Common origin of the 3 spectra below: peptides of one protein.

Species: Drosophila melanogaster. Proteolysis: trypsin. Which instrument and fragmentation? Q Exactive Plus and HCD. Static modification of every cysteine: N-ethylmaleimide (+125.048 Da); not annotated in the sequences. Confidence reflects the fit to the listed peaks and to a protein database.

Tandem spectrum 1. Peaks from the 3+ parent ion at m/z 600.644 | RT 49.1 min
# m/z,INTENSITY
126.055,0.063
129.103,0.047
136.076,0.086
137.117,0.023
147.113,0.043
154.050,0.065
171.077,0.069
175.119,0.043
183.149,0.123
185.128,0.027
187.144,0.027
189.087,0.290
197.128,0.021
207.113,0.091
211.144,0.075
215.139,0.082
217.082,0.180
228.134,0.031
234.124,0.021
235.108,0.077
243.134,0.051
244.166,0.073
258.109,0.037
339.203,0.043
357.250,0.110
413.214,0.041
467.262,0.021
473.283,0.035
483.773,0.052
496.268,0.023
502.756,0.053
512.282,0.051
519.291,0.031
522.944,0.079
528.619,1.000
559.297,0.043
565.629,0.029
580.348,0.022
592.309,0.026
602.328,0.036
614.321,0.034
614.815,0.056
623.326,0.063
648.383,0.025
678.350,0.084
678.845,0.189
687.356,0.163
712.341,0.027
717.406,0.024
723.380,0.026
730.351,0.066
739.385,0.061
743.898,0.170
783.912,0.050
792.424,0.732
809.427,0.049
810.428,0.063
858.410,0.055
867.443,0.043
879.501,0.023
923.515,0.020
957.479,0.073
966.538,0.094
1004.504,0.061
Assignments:
175.119  y1
183.149  int. PL-CO
185.128  int. AI
189.087  a2
211.144  int. PL
217.082  b2
339.203  int. PLQ
467.262  int. PLQQ
473.283  y4
496.268  y12+++
502.756  y8++
528.619  y13+++
559.297  y9++
580.348  int. PLQQL
602.328  y5
614.321  y10-H2O++
614.815  y10-NH3++
623.326  y10++
678.350  y11-H2O++
678.845  y11-NH3++
687.356  y11++
712.341  b12-H2O++
717.406  int. PLQQLH
739.385  y6
743.898  y12++
783.912  y13-NH3++
792.424  y13++
867.443  y7
1004.504  y8
Possible sequences: {"SEPLQQLHQHENAIR": "99%"}
Further peaks fit a co-eluting peptide: YASSANLHLPK (2+), giving y1 147.113, b2 235.108, y2 244.166, y3 357.250, y8 879.501, b9 957.479, y9 966.538

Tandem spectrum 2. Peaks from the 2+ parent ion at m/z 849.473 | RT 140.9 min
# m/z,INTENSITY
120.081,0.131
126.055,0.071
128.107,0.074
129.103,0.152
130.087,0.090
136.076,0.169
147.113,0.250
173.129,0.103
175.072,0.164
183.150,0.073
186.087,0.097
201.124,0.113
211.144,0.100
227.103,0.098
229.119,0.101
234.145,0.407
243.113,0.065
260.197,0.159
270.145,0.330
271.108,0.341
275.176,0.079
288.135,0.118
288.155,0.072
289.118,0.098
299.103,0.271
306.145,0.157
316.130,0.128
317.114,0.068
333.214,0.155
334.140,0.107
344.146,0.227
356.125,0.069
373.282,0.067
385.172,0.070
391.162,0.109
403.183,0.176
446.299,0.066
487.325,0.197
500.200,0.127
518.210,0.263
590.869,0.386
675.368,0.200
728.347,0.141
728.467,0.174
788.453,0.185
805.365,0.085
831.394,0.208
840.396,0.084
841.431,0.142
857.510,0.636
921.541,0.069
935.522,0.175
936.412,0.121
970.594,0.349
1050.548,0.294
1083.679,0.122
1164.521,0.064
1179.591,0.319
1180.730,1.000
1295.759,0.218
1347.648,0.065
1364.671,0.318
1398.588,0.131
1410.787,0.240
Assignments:
129.103  y1-H2O
130.087  y1-NH3
147.113  y1
173.129  int. SL-CO
175.072  b2
183.150  int. PL-CO
201.124  int. SL
211.144  int. PL
229.119  int. LD
260.197  y2
270.145  b3-H2O
288.155  b3
344.146  int. LDD
373.282  y3
385.172  b4-H2O
403.183  b4
487.325  y4
500.200  b5-H2O
518.210  b5
590.869  y10++
728.347  b7
728.467  y6
841.431  b8
857.510  y7
970.594  y8
1083.679  y9
1180.730  y10
1295.759  y11
1410.787  y12
Possible sequences: {"SSLDDPLIEQINIIK": "99%"}

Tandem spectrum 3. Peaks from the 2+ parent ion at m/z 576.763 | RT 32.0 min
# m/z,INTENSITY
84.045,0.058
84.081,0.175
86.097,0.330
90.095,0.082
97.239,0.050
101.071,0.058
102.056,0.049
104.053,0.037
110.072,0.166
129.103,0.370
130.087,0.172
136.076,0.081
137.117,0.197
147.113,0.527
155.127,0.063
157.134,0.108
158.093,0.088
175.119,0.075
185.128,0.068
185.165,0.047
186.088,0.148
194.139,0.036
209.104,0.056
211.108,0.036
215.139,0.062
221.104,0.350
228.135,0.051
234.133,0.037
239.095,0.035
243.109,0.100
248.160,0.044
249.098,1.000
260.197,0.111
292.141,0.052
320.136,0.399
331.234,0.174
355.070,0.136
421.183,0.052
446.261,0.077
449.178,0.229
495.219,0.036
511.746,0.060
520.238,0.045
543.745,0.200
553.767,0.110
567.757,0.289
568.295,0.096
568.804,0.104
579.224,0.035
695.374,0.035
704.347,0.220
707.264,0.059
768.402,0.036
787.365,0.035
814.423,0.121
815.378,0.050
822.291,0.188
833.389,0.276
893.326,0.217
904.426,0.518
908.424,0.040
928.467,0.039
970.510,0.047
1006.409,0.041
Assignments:
84.045  a1
84.081  immonium K-NH3
86.097  immonium L/I
101.071  immonium Q
102.056  immonium E
110.072  immonium H
129.103  y1-H2O
130.087  y1-NH3
147.113  y1
157.134  int. AL-CO
185.128  int. AL
209.104  int. HA
221.104  a2
249.098  b2
260.197  y2
292.141  a3
320.136  b3
331.234  y3
421.183  a4
446.261  y4
449.178  b4
567.757  parent-H2O++
704.347  y6
707.264  b6
815.378  y7-H2O
822.291  b7
833.389  y7
893.326  b8
904.426  y8
1006.409  b9
Possible sequences: {"[Gln->pyro-Glu]-QHAEEEDALK": "99%"}

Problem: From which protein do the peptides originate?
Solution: LD29542p (Rbsn-5, Q9VLS5).

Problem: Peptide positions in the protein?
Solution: QHAEEEDALK (45-54), SEPLQQLHQHENAIR (233-247), SSLDDPLIEQINIIK (444-458).

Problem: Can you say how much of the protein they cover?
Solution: 40 of 505 residues; coverage 8%.